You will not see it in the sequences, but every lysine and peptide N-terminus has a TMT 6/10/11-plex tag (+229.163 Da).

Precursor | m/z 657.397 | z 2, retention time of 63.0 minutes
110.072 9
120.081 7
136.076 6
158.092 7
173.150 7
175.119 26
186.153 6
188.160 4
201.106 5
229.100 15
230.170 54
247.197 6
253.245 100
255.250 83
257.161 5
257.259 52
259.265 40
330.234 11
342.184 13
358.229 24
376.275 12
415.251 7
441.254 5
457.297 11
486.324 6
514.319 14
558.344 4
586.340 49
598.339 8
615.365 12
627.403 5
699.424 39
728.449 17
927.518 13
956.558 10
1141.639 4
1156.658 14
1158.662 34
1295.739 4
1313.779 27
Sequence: QVEIPMLVR (0.99)
Mods: only the fixed ones
Elemental formula: C56[13C]4H105N14[15N]O15S
Monoisotopic mass: 1312.7740 Da
Matched intensity: 43%
Bond coverage: 6 of 8
Protein match: aldehyde dehydrogenase (NAD(+)) (KIW84_043710, A0A9D5APG0)
Location: 159-167
Precursor neutral mass: 1312.779 Da
Stretches of unproven order: P5-M6, L7-V8
Interpreted peaks: 230.170: intact tag, 586.340: b3, 699.424: b4, 1313.779: prec, 175.119: y1, 358.229: b1, 728.449: y6, 927.518: b6, 342.184: internal IPM, 615.365: y5, 330.234: a1, 457.297: b2, 956.558: y8, 598.339: y5-NH3, 158.092: y1-NH3, 441.254: internal PMLV, 257.161: y2-NH3, 558.344: a3

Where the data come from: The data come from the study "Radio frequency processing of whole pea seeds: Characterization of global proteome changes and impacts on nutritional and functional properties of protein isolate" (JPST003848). The origin of the sample is Lathyrus oleraceus subsp. oleraceus. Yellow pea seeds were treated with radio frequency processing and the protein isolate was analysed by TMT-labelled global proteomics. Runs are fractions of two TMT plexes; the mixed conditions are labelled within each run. Proteins were subjected to digestion with trypsin. The measurements were made on Q Exactive.